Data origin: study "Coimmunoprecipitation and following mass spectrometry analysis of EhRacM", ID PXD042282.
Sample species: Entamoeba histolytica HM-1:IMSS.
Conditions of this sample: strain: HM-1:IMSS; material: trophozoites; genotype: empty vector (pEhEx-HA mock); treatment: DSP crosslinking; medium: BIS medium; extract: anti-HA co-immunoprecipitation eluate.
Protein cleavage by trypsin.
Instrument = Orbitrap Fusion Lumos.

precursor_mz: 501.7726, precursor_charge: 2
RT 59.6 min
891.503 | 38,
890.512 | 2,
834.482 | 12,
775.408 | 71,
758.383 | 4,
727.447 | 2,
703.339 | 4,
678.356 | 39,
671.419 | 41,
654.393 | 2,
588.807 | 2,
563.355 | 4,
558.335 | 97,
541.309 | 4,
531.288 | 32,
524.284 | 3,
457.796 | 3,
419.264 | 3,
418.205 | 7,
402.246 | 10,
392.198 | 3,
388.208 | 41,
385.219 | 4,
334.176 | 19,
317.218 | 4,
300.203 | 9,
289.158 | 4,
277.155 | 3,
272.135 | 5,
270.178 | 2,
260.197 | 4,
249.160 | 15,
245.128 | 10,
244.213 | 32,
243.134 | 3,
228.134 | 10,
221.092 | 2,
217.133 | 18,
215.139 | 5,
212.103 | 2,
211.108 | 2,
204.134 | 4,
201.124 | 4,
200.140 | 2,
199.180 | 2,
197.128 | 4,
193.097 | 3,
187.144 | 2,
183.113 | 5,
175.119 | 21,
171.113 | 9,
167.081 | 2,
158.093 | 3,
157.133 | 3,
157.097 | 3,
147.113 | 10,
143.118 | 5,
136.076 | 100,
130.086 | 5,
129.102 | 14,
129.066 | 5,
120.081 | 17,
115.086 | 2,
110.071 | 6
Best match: AGVPFLNER
Match probability: 98%
Modifications: none
Elemental formula: C45H71N13O13
Calculated mass: 1001.5294 Da
Error: +1.2 ppm
Share of listed intensity explained: 31%
Cleavages seen: 6 of 8
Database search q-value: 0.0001
Observed mass: 1001.531 Da
Residues the ladder does not order: A1-G2, N7-E8
Ions assigned: y6 = 775.408 | y6^2+ = 388.208 | y5 = 678.356 | y4 = 531.288 | y1 = 175.119 | F immonium = 120.081 | b3 = 228.134 | y3 = 418.205 | b2 = 129.066 | y6-NH3 = 758.383 | y1-NH3 = 158.093 | a3 = 200.140